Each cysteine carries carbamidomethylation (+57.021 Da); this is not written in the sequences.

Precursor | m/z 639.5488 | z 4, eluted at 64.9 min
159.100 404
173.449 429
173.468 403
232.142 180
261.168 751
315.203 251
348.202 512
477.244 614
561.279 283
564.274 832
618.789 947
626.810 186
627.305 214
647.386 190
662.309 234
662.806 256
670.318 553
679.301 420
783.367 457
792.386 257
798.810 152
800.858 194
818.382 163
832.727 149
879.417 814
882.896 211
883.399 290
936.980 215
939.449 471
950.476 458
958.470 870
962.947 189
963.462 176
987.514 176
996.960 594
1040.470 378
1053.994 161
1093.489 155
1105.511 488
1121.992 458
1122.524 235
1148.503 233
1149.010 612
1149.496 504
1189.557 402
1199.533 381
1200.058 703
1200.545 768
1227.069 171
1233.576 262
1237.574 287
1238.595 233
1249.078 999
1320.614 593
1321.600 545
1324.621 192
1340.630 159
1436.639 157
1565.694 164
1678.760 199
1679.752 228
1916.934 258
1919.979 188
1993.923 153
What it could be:
1) SRSESDLSQPESDEEGYALSGRR [firm]
PTMs: none
Calculated mass: 2554.1532 Da
Precursor error: +5.1 ppm
Explained intensity: 48%
Protein's organism: Mus musculus
Fragment matches:
159.100 404 z1
173.449 429 ?
173.468 403 ?
232.142 180 ?
261.168 751 c2
315.203 251 z2
348.202 512 c3
477.244 614 c4
561.279 283 z10^2+
564.274 832 c5
618.789 947 z11^2+
626.810 186 ?
627.305 214 ?
647.386 190 ?
662.309 234 z12^2+
662.806 256 z12^2+ isotope
670.318 553 ?
679.301 420 c6
783.367 457 ?
792.386 257 c7
798.810 152 ?
800.858 194 ?
818.382 163 ?
832.727 149 ?
879.417 814 c8
882.896 211 z16^2+
883.399 290 z16^2+ isotope
936.980 215 ?
939.449 471 z17^2+
950.476 458 ?
958.470 870 ?
962.947 189 ?
963.462 176 ?
987.514 176 ?
996.960 594 z18^2+
1040.470 378 z19^2+
1053.994 161 ?
1093.489 155 ?
1105.511 488 ?
1121.992 458 ?
1122.524 235 ?
1148.503 233 z21^2+
1149.010 612 z21^2+ isotope
1149.496 504 ?
1189.557 402 ?
1199.533 381 c22^2+
1200.058 703 ?
1200.545 768 ?
1227.069 171 ?
1233.576 262 c11
1237.574 287 ?
1238.595 233 ?
1249.078 999 ?
1320.614 593 c12
1321.600 545 ?
1324.621 192 z12+H
1340.630 159 ?
1436.639 157 ?
1565.694 164 ?
1678.760 199 z15+H
1679.752 228 z15+H isotope
1916.934 258 ?
1919.979 188 ?
1993.923 153 z18+H

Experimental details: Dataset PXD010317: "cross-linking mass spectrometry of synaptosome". Biological source: Mus musculus. Recorded for this sample: run type: fraction series; strain: C57BL/6; material: cerebellum; extract: synaptosome fraction; treatment: DSSO cross-linking; fraction: SCX fraction 19. Proteolysis was carried out with trypsin. Peptides were fragmented with ETD and the spectra were recorded on LTQ Orbitrap Elite.